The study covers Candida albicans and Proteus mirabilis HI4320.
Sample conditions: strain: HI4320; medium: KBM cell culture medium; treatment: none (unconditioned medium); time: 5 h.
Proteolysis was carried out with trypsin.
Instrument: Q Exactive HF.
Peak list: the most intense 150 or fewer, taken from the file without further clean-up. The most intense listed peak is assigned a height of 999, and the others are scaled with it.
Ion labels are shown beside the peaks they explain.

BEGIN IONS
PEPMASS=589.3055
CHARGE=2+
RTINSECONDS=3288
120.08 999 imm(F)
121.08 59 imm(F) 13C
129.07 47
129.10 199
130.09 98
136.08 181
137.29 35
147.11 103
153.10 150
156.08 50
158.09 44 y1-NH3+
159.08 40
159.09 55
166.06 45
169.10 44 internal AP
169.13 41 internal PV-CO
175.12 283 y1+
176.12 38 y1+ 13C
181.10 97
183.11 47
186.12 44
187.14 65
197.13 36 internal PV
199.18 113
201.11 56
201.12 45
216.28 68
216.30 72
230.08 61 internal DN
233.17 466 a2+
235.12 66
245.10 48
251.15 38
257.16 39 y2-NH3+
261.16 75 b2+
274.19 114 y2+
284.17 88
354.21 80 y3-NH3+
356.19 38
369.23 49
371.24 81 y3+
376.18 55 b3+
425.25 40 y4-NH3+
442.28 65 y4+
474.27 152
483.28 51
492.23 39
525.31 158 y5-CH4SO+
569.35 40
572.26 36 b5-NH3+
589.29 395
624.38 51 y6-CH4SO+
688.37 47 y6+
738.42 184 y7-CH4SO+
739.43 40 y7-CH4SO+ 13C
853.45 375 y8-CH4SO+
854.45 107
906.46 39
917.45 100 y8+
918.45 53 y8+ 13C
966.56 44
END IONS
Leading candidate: FIDNVM[+15.9949]APVR, probability 99%
PTMs: oxidation on M6; Chemical formula: C52H84N14O15S; Precursor mass error: +0.3 ppm; Bonds covered: 7 of 9; From protein: Dihydroorotase (pyrC, B4EYX5); Location: 158-167